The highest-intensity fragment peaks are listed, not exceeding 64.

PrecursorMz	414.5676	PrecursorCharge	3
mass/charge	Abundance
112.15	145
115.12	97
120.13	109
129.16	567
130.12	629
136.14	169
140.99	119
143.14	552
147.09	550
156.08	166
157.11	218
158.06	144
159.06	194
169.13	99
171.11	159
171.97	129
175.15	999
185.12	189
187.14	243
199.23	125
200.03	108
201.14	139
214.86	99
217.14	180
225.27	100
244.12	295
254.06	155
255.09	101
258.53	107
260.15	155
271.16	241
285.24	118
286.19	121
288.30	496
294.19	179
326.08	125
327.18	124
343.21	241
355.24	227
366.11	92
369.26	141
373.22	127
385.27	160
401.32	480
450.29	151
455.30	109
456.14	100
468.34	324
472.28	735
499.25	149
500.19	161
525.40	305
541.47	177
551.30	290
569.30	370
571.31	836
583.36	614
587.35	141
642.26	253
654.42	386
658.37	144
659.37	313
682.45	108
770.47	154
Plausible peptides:
  ADRIDAQALLR (prob. 99%)
Modifications: none
Formula: C52H92N18O17
Explained intensity: 37%
Backbone bonds with an ion: 8 of 10
Protein match: Calmodulin (AB1Y20_003892, A0AB34J7Z0)
Location: 214-224
Stretches of unproven order: A1-D2, I4-D5
Peak labels:
157.11: y1-H2O
159.06: a2
169.13: b2-H2O
175.15: y1
187.14: b2
271.16: y2-NH3
286.19: b5^2
288.30: y2
343.21: b3
401.32: y3
450.29: y8^2
455.30: y4-NH3
472.28: y4
525.40: b10-H2O^2
571.31: b5
642.26: b6
770.47: b7

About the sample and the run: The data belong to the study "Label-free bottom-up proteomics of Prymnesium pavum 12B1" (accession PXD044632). The sample was prepared from Prymnesium parvum. Conditions of this sample: strain: 12B1; material: lyophilized cell pellet; extract: tryptic peptides (urea/SDS lysate). The peptides result from digestion with trypsin. How were the spectra acquired? On Orbitrap Fusion, using HCD. Fragment m/z values are accurate only to about 0.5.